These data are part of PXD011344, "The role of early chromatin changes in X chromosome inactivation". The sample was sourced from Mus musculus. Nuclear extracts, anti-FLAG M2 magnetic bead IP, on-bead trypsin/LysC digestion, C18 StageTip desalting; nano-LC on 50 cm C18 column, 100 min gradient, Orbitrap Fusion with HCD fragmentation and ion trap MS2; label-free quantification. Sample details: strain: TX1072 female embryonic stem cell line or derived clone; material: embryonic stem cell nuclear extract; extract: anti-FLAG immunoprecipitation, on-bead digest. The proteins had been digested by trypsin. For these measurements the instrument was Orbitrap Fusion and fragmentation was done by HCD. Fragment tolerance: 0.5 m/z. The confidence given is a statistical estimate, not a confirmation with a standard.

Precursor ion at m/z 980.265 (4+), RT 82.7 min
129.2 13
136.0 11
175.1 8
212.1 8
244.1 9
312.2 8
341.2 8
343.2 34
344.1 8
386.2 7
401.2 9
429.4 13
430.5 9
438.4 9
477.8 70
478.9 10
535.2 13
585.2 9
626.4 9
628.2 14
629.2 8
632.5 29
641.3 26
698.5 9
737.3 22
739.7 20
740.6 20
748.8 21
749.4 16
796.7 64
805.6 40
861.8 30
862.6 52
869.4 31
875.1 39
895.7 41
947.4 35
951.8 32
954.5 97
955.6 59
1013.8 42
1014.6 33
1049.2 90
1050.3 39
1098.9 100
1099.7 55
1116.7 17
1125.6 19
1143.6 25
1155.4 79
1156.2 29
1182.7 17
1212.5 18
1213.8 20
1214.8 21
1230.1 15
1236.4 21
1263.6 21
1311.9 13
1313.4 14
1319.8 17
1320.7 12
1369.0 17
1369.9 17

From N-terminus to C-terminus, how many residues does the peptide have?
A total of 35 residues.

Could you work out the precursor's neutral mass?
The expression (m/z − 1.00728) × 4 evaluates to 3917.031 Da.

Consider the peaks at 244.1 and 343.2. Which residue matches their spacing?
The peaks are 99.1 apart, matching valine (V) with residue mass 99.1.

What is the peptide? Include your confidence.
KDVPPSINTTNIDTLLVATDQTERIVEPPENIQEK
Chance of being right: 99%
Runners-up: -

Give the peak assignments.
| m/z | ion |
|---|---|
| 129.2 | y1-H2O |
| 244.1 | b2 |
| 343.2 | b3 |
| 386.2 | y3-H2O |
| 429.4 | y7^2 |
| 477.8 | y8^2 |
| 641.3 | b12^2 |
| 698.5 | b13^2 |
| 737.3 | b7 |
| 748.8 | b14^2 |
| 805.6 | b15^2 |
| 875.1 | b24^3 |
| 947.4 | b18^2 |
| 954.5 | y8 |
| 955.6 | y8 isotope |
| 1013.8 | y17^2 |
| 1049.2 | y18^2 |
| 1098.9 | y19^2 |
| 1155.4 | y20^2 |
| 1182.7 | y10 |
| 1263.6 | b12-NH3 |
| 1319.8 | y23^2 |
| 1369.0 | b25^2 |

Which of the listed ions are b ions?
b2, b3, b7, b12, b13, b14, b15, b18, b24 and b25.

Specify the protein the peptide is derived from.
CCR4-NOT transcription complex subunit 1 (Cnot1, Q6ZQ08), residues 1063 to 1097.

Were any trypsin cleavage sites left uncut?
The chain stayed uncut after K1 and R24, which makes 2.